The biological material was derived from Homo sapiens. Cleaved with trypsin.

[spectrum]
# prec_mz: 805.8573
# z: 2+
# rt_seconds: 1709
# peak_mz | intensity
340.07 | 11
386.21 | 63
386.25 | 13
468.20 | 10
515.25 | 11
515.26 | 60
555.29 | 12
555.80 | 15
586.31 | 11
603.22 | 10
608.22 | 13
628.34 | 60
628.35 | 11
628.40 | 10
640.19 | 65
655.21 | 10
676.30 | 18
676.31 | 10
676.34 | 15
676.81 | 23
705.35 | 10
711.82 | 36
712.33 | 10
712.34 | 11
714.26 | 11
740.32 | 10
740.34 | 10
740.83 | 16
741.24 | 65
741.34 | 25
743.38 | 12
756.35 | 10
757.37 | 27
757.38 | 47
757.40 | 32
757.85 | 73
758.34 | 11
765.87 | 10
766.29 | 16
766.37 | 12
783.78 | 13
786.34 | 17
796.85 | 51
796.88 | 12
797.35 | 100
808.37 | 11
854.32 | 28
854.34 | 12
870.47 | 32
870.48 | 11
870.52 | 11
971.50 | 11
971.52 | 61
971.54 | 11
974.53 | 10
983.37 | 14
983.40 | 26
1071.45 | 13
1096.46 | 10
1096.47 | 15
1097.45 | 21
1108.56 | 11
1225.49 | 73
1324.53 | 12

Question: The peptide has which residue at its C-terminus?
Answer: Arginine, i.e. R.

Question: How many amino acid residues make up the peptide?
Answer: 13 amino acid residues.

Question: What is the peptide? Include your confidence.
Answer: MGAY[Phospho]HTIELEPNR (99%)

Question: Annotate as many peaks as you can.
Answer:
y3+: 386.21
y4+: 515.26
y5+: 628.34
y6+: 757.38
y7+: 870.47
y8+: 971.52
y9+: 1108.56
y10++: 676.31
y11++: 711.82
y12++: 740.34
b5+: 640.19
b6+: 741.24
b7+: 854.32
b8+: 983.37
b9+: 1096.46
b10+: 1225.49
parent-H2O++: 796.85
parent-NH3++: 797.35

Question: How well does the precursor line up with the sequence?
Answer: Since the calculated m/z is 805.8553, the error works out to +2.5 ppm.

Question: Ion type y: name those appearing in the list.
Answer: y3, y4, y5, y6, y7, y8, y9, y10, y11 and y12.

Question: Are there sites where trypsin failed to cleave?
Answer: There are none.

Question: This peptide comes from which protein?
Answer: Protein pelota homolog (PELO, Q9BRX2), residues 96 to 108.